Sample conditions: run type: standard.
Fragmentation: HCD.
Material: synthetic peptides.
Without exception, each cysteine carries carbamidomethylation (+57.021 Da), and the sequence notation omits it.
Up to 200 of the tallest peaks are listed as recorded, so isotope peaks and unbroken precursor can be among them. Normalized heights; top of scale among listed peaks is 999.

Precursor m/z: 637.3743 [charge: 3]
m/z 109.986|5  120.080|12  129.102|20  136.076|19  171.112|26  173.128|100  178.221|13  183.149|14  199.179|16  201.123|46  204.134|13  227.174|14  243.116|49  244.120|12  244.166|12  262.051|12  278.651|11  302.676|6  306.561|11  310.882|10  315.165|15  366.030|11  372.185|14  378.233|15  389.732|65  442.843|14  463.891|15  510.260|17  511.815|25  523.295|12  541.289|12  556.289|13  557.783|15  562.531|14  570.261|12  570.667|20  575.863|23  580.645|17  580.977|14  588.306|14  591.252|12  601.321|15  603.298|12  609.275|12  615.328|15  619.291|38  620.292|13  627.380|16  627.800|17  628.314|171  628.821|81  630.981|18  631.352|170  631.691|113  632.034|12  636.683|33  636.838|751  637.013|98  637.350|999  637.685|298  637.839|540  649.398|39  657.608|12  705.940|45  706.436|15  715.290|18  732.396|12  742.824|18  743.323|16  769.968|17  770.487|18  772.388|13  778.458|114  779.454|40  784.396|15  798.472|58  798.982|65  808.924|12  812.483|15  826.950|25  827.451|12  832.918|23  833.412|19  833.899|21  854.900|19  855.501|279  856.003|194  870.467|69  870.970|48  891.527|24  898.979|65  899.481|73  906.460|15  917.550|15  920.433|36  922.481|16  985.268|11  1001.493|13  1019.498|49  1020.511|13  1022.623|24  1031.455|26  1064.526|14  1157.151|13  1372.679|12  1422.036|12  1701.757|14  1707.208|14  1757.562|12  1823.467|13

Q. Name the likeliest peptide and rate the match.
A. SINGQLFKPLGPIIIDGK
Reliability: 0.99

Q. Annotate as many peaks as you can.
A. 120.08 Imm-F, 129.10 y1-H2O, 173.13 a2, 201.12 b2, 204.13 y2, 315.17 b3, 372.19 b4, 378.23 y7^2, 511.82 y10^2, 570.67 y16^3, 575.86 y11^2, 649.40 y12^2, 705.94 y13^2, 706.44 y13^2 isotope, 769.97 y14^2, 798.47 y15^2, 812.48 y8, 855.50 y16^2, 856.00 y16^2 isotope, 1022.62 y10